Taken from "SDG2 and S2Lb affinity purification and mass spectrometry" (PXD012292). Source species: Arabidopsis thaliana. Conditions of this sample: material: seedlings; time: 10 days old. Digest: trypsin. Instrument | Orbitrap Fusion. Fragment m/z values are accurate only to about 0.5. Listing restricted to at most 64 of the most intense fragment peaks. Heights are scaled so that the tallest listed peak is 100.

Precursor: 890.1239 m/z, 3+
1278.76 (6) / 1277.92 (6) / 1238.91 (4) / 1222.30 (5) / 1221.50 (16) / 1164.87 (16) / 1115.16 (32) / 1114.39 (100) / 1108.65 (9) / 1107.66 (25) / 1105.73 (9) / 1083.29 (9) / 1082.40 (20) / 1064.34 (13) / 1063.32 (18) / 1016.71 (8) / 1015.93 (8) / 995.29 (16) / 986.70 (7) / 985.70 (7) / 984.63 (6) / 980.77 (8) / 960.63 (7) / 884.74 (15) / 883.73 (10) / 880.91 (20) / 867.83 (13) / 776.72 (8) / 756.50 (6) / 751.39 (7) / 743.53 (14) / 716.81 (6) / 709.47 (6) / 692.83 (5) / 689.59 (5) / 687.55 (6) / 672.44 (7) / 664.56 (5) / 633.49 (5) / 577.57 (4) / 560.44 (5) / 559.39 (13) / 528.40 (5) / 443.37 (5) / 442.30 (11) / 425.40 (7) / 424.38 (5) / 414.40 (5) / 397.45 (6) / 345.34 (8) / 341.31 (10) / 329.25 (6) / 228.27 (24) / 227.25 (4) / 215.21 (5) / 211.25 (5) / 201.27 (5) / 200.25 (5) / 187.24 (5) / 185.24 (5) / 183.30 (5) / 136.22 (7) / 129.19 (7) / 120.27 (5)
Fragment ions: 345.34 = y3 +PTK, 1238.91 = y12, 980.77 = y18^2+, 1114.39 = y21^2+ +PVA, 1164.87 = y22^2+ +T, 1221.50 = y23^2+ +L, 228.27 = b2 +IN, 341.31 = b3 +L, 442.30 = b4 +T, 709.47 = b7 +PVA, 129.19 = y1-H2O, 211.25 = b2-NH3, 424.38 = b4-H2O, 425.40 = b4-NH3, 200.25 = a2, 120.27 = Imm-F
Match: INLTPVALM[+15.9949]EATC[+57.0215]FANTAFGGKPTK (0.90)
Monoisotopic mass: 2667.3400 Da
Error: +3.7 ppm
Intensity explained: 36%
Stretches of unproven order: I1-N2, P5-A7, L8-C13, F14-K22, P23-K25